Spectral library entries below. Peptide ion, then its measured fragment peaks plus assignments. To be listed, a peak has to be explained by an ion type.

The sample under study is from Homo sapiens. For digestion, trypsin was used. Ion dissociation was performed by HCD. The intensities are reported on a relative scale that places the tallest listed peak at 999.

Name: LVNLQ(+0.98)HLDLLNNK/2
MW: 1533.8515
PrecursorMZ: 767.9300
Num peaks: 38
129.102 588 y1-18
130.086 169 y1-17
147.112 377 y1
185.164 823 a2
200.139 209 internal NL-28
213.159 539 b2
228.134 261 internal NL
244.128 181 y2-17
261.155 437 y2
327.202 975 b3
358.171 267 y3-17
375.197 561 y3
412.291 178 a4
440.284 271 b4
488.279 276 y4
569.329 175 b5
601.367 502 y5
604.841 197 y10^2
653.341 285 y11-17^2
661.854 760 y11^2
678.391 161 a6
706.383 387 b6
711.393 259 y12^2
716.391 511 y6
759.418 244 p-17^2
819.471 214 b7
829.479 511 y7
934.499 678 b8
949.510 347 y8-17
966.538 999 y8
1047.581 749 b9
1078.563 193 y9-17
1095.577 754 y9
1160.670 408 b10
1208.665 315 y10
1274.704 232 b11
1305.678 216 y11-17
1322.705 451 y11
Estimated confidence: 0.99

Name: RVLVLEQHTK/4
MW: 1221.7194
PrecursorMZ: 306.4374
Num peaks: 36
101.071 28 immonium Q
102.055 53 immonium E
110.072 346 immonium H
112.087 119 immonium R-17
120.081 189 b2-17^2
129.102 247 y1-18
130.086 148 y1-17
147.113 171 y1
185.165 219 internal VL-28
213.159 42 internal VL
215.139 257 internal LE-28
221.103 80 internal HT-18
228.182 590 a2
230.150 53 y2-18
239.114 163 internal HT
239.150 39 b2-17
243.134 87 internal LE
248.160 163 y2
256.177 811 b2
266.125 53 internal QH
312.659 163 y5-18^2
341.266 552 a3
351.250 55 b3-18
367.210 126 y3-18
369.261 999 b3
377.157 86 internal EQH-18
378.206 146 y6^2
385.219 152 y3
395.167 92 internal EQH
440.335 108 a4
468.330 114 b4
495.268 109 y4-18
513.276 106 y4
624.310 144 y5-18
642.321 285 y5
755.404 65 y6
Estimated confidence: 0.99